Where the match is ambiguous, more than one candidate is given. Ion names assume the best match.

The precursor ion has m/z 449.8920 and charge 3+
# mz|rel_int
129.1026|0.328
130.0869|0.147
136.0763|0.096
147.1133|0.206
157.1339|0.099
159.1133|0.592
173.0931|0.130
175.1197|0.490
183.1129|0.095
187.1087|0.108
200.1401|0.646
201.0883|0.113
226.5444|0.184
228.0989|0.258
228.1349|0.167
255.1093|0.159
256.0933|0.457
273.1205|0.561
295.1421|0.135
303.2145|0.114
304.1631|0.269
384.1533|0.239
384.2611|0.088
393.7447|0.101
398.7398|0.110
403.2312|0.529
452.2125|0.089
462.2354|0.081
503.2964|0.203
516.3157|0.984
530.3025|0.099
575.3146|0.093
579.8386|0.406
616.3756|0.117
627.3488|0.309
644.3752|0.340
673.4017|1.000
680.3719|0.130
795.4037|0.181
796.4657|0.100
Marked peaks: {"y1-H2O": 129.1026, "y1-NH3": 130.0869, "y1": 147.1133, "b2-NH3": 183.1129, "b2": 200.1401, "b4": 384.2611, "b10-H2O++": 462.2354}
Best candidate: KAALAEANGDMEK
Confidence: 0.35

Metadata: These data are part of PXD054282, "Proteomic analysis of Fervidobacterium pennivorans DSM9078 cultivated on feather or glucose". Species sampled: Fervidobacterium pennivorans DSM 9078. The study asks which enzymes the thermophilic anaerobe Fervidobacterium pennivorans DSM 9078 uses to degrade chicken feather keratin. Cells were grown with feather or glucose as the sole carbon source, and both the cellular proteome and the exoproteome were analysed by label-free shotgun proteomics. Enzyme: trypsin. These spectra were measured on Orbitrap Exploris 480.